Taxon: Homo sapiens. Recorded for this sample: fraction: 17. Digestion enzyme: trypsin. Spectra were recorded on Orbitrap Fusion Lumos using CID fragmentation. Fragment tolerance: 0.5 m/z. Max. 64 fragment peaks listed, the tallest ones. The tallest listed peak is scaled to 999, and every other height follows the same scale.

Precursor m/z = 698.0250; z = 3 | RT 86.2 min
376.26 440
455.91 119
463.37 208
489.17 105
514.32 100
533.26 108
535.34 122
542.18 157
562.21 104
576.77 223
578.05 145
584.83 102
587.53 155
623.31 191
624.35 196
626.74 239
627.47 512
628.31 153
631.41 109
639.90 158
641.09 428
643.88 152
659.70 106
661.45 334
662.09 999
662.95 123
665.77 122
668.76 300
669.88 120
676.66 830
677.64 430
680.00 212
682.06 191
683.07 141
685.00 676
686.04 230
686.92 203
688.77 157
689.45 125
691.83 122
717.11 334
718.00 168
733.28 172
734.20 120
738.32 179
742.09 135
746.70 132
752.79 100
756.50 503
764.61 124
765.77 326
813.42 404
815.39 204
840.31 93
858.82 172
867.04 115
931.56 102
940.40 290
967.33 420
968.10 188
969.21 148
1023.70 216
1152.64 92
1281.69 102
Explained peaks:
- y1 +K[TMT6plex], 376.26
- y2 +S, 463.37
- y3 +C[Carbamidomethyl], 623.31
- y4 +D, 738.32
- y6 +DS, 940.40
- y7²⁺ +E, 535.34
- y10²⁺ +GPL, 668.76
- y11²⁺ +E, 733.28
- b3 +[TMT6plex]-GNL, 514.32
- b4 +L, 627.47
- b5 +E, 756.50
- b6 +G, 813.42
- b7²⁺ +P, 455.91
- b8 +L, 1023.70
- b9 +E, 1152.64
- b9²⁺, 576.77
- b13²⁺, 815.39
- b14²⁺ +S, 858.82
- b4 isotope, 628.31
Candidate: [TMT6plex]-GNLLEGPLEDSDC[Carbamidomethyl]SK[TMT6plex] [secure, 99%]
Molecular formula: C82[13C]8H148N20[15N]2O32S | Precursor error: -1.3 ppm | Share of listed intensity explained: 32% | Bonds covered: 11 of 14 | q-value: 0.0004 | Neutral mass: 2091.053 Da